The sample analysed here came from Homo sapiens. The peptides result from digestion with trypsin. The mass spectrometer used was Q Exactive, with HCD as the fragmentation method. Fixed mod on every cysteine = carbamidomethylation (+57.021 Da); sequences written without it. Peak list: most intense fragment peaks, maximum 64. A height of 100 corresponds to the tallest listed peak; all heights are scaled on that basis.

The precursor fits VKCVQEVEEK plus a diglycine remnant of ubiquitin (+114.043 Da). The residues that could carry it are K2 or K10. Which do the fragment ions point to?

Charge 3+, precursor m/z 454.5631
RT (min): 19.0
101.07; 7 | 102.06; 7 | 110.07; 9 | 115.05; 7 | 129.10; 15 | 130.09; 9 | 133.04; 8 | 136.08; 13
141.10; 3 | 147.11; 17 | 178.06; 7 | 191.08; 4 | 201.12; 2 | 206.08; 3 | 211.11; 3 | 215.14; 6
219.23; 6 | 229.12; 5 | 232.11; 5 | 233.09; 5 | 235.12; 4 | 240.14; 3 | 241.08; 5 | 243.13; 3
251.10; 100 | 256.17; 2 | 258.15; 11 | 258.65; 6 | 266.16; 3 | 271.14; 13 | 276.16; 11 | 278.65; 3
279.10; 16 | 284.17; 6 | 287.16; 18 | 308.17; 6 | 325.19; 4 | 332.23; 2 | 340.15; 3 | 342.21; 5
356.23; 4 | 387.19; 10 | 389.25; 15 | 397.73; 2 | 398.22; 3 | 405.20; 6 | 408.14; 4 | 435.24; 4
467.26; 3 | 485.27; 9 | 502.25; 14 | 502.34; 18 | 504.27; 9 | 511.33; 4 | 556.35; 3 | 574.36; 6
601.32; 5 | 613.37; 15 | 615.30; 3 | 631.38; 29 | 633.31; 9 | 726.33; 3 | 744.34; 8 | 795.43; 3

It is K2, and not K10, that fits y1 at 147.11, y2 at 276.16 and b3 at 502.25. Result: site K2, VK(+114.04)CVQEVEEK.

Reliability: confident, 99%
Annotated peaks:
101.07 Q immonium
102.06 E immonium
129.10 y1-H2O
130.09 y1-NH3
133.04 C(cam) immonium
147.11 y1
258.15 y2-H2O
276.16 y2
325.19 b2-NH3
342.21 b2
387.19 y3-H2O
405.20 y3
502.25 b3
504.27 y4
601.32 b4
615.30 y5-H2O
633.31 y5
744.34 y6-NH3